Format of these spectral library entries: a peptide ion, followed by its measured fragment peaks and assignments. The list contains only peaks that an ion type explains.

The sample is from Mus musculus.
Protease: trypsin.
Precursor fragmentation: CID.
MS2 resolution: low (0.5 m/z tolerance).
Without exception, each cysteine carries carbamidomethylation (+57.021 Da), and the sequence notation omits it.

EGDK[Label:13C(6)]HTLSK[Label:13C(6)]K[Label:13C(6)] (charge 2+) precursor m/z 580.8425
374.22 57 y3
418.20 52 b4-18
419.33 18 b4-18 13C
430.45 112 y7^2
436.23 32 b4
495.86 126 b9-18^2
504.93 157 b9^2
516.43 111 y9^2
571.75 999 p-18^2
588.31 62 y5
707.48 70 y6-18
725.42 268 y6
726.39 55 y6 13C
787.30 26 b7
856.33 38 b8-18
859.57 39 y7
874.49 20 b8
990.53 106 b9-18
1008.54 69 b9
1009.42 42 b9 13C
Conf.: 99%

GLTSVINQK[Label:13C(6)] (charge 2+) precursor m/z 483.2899
171.13 42 b2
272.23 87 b3
341.16 48 b4-18
395.20 322 y3
396.10 74 y3 13C
398.51 155 y7^2
440.18 245 b5-18
441.06 66 b5-18 13C
458.18 225 b5
459.18 65 b5 13C
474.45 999 p-18^2
508.29 532 y4
509.27 108 y4 13C
553.18 100 b6-18
571.25 166 b6
572.31 68 b6 13C
607.38 38 y5
694.23 121 y6
795.36 145 y7
813.50 33 b8
Conf.: 99%

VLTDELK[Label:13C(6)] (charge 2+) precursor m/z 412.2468
185.14 405 a2
213.10 416 b2
266.23 56 y2
314.24 24 b3
395.01 49 y3
403.36 774 p-18^2
510.24 37 y4
540.19 21 b5-18
611.21 999 y5
612.29 266 y5 13C
724.31 53 y6
Conf.: 99%